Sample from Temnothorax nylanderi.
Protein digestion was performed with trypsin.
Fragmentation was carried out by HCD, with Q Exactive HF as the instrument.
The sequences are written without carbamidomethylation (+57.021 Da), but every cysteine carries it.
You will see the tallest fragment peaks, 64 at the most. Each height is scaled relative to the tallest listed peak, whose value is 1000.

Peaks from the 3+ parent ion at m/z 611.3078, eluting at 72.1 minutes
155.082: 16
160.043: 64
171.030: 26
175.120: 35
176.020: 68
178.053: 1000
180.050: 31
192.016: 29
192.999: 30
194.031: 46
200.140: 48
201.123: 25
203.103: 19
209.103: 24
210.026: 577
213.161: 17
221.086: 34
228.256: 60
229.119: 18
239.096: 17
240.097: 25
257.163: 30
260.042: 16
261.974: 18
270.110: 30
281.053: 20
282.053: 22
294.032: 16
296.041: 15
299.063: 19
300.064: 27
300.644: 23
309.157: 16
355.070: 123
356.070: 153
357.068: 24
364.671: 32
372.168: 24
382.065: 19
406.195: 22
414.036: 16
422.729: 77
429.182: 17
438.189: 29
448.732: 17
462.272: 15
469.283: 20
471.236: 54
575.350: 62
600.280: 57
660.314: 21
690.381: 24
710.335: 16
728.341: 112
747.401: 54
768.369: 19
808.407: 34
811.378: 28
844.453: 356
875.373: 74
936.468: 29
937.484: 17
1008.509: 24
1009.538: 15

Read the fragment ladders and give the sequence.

Precursor m/z 611.3078 at 3+ works out to 1830.902 Da neutral mass.

y-ion ladder, read starting at the C-terminus, from H2O plus a proton (19.018):
y1 175.120: +156.102 = R
y 462.272: +287.152 = a gap (could be M + R, in either order)
y 575.350: +113.078 = L/I
y 690.381: +115.031 = D
y 747.401: +57.020 = G
y 844.453: +97.052 = P
Final y -> MH+: 987.46 = a gap, not read here

We read the b series from the N-terminus, starting from a proton (1.007):
b2 209.103: +208.096 = a gap (could be A + H, in either order)
b3 372.168: +163.065 = Y
b4 471.236: +99.068 = V
b5 600.280: +129.044 = E
b6 728.341: +128.061 = Q
b7 875.373: +147.032 = M(+15.99)

From b 875.373, y 844.453 and the neutral mass: 113.09 = L/I

Partial sequence: {208.096}YVEQM[Oxidation]LPGDL{287.152}R. L is written for L/I.

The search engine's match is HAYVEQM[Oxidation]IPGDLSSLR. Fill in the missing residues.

Gap 208.096 -> HA (208.096)
Gap 287.152 -> SSL (287.148)
Calculated mass 1830.893 Da; observed 1830.902 Da.

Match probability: 99%
Peak identities: 175.12 y1, 209.10 b2, 270.11 int. PGD, 300.64 b5++, 364.67 b6++, 372.17 b3, 422.73 y8++, 429.18 b7-H2O++, 438.19 b7++, 462.27 y4, 471.24 b4, 575.35 y5, 600.28 b5, 690.38 y6, 710.34 b6-H2O, 728.34 b6, 747.40 y7, 811.38 b7-CH4SO, 844.45 y8, 875.37 b7